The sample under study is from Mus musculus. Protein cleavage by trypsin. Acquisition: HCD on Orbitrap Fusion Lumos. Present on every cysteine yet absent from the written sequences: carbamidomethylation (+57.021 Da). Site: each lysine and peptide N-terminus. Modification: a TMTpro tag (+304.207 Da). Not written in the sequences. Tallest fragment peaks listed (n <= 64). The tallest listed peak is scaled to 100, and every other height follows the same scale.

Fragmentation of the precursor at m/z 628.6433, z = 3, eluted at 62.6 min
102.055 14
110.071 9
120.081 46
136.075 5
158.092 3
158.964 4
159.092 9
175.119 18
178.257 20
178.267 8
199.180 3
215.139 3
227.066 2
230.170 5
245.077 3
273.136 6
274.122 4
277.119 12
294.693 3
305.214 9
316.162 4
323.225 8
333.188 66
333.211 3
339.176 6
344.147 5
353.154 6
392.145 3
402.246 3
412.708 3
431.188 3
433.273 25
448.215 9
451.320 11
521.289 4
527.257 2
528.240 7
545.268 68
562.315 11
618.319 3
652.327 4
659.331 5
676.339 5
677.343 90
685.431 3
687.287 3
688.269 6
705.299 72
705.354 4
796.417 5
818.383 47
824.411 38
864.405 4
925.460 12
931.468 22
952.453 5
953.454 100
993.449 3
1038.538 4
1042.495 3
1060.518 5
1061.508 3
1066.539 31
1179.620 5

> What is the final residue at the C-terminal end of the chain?
Arginine, symbol R.

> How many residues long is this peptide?
13 residues.

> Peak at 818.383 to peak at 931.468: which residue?
Measured gap 113.085 versus residue mass 113.084: a match to leucine or isoleucine (L/I).

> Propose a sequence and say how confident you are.
QEDFELLCPDGTR
Estimated confidence: 99%
Not ruled out: -

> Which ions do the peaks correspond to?
953.454 [b5+], 677.343 [b3+], 705.299 [y6+], 545.268 [y5+], 333.188 [y3+], 818.383 [y7+], 120.081 [Imm-F], 824.411 [b4+], 1066.539 [b6+], 433.273 [b1+], 931.468 [y8+], 175.119 [y1+], 102.055 [Imm-E], 925.460 [a5+], 277.119 [int. FE], 562.315 [b2+], 448.215 [y4+], 305.214 [intact tag], 528.240 [y5-NH3+], 273.136 [y5++], 688.269 [y6-NH3+], 353.154 [y6++], 1060.518 [y9+], 344.147 [y6-H2O++], 796.417 [a4+], 659.331 [b3-H2O+], 1179.620 [b7+], 274.122 [int. LC], 1038.538 [a6+], 316.162 [y3-NH3+], 687.287 [y6-H2O+], 431.188 [y4-NH3+], 158.092 [y1-NH3+], 1042.495 [y9-H2O+], 245.077 [int. ED], 392.145 [int. EDF], 527.257 [y5-H2O+], 227.066 [int. ED-H2O]

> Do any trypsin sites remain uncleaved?
Missed cleavages: none.

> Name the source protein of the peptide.
Serotransferrin (Tf, Q921I1), residues 576 to 588 (not unique: other genes encoding it, 1).

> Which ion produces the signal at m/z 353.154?
m/z 353.154 is due to y6++, that is, the last 6 residues (CPDGTR), charge 2+.